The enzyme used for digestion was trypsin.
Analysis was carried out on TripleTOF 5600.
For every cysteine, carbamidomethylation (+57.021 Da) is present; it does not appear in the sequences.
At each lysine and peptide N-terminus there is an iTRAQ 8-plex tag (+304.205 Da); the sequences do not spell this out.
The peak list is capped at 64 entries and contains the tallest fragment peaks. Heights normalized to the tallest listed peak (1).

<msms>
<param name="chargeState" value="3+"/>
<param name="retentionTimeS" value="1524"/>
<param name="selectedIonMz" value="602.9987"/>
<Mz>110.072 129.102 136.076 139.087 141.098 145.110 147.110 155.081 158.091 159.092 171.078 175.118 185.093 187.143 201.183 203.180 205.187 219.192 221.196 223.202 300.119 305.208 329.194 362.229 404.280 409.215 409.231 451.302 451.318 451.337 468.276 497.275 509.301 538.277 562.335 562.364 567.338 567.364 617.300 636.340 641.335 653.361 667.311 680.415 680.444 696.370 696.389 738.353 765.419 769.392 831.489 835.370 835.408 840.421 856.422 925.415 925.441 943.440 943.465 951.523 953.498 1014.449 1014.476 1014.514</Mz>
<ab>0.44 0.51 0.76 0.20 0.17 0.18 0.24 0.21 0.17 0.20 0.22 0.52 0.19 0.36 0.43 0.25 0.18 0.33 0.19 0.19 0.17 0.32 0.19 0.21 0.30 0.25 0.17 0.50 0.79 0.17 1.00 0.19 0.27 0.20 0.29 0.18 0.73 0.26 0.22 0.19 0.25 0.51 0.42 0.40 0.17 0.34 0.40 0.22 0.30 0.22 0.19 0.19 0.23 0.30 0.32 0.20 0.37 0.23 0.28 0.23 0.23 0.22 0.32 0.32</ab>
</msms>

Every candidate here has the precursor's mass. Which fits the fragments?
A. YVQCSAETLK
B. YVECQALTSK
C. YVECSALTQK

Choice C (YVECSALTQK).

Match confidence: 99%
Labelled peaks: 136.076 [immonium Y], 305.208 [tag ion], 451.318 [y1], 468.276 [b1], 567.338 [b2], 680.415 [y3], 696.389 [b3], 856.422 [b4], 925.441 [b5-18], 943.440 [b5], 1014.476 [b6]